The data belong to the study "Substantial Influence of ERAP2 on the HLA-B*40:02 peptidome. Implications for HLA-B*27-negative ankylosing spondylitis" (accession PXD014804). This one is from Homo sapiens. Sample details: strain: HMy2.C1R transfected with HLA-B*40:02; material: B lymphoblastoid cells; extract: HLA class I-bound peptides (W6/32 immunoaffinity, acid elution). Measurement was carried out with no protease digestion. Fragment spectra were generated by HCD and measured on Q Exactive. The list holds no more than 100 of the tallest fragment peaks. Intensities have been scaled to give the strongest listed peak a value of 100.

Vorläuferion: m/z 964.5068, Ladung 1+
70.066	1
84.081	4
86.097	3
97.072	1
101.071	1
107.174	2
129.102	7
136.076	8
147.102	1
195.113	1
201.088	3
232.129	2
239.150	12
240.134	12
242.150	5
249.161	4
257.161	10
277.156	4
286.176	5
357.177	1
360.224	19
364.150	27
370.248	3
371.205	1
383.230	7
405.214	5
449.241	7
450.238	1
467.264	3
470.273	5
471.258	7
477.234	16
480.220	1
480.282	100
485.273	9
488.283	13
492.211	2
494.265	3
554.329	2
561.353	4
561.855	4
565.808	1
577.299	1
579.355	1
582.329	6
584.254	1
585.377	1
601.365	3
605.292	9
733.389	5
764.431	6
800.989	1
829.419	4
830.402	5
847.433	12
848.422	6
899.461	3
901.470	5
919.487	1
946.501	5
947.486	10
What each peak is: 232.129 (y2); 360.224 (y3); 488.283 (y4); 601.365 (y5); 764.431 (y6); 201.088 (b2); 364.150 (b3); 477.234 (b4); 605.292 (b5); 733.389 (b6); 847.433 (b7); 470.273 (y4-18); 471.258 (y4-17); 829.419 (b7-18); 830.402 (b7-17); 449.241 (a4); 577.299 (a5); 946.501 (parent-18); 947.486 (parent-17); 370.248 (internal IQK); 371.205 (internal QKN); 405.214 (internal YIQ); 84.081 (imm K-17); 86.097 (imm L/I); 101.071 (imm Q); 136.076 (imm Y)
Rank 1: AEYIQKNV 99%
Chemical formula: C43H69N11O14; Precursor error: -3.1 ppm; Matched intensity: 45%; From protein: Proteasome subunit beta type-2 (PSMB2, P49721); Location: 57-64; Organism: Homo sapiens